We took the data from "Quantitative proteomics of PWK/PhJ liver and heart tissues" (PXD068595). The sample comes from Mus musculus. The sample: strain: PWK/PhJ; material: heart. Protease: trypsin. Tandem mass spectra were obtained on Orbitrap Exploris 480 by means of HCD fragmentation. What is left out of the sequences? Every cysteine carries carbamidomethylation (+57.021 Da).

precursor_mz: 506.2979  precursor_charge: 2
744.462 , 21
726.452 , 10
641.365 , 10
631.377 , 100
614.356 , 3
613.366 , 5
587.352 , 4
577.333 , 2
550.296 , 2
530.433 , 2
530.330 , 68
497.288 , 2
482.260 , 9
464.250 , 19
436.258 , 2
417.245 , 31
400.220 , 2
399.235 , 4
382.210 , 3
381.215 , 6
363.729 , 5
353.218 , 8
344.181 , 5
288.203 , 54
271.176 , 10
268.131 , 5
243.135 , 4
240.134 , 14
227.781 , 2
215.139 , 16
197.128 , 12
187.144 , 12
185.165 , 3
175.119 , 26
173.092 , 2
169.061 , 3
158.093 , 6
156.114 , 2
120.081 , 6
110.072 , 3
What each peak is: 175.119 y1, 288.203 y2, 417.245 y3, 530.330 y4, 631.377 y5, 744.462 y6, 169.061 b2, 268.131 b3, 381.215 b4, 482.260 b5, 158.093 y1-NH3, 271.176 y2-NH3, 399.235 y3-H2O, 400.220 y3-NH3, 613.366 y5-H2O, 614.356 y5-NH3, 726.452 y6-H2O, 363.729 y6-H2O²⁺, 464.250 b5-H2O, 577.333 b6-H2O, 240.134 a3, 353.218 a4, 497.288 prec-H2O²⁺, 187.144 LT-CO internal, 197.128 LT-H2O internal, 215.139 LT internal, 243.135 LE internal, 344.181 TLE internal
Peptide candidates:
#1 [Gln->pyro-Glu]-QGVLTLEIR: confident
Mods: cyclisation to pyroglutamate on the N-terminus | Formula: C45H78N12O14 | Calculated monoisotopic mass: 1010.5760 Da | Explained intensity: 92% | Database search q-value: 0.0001 | Protein's organism: Mus musculus | Precursor neutral mass: 1010.581 Da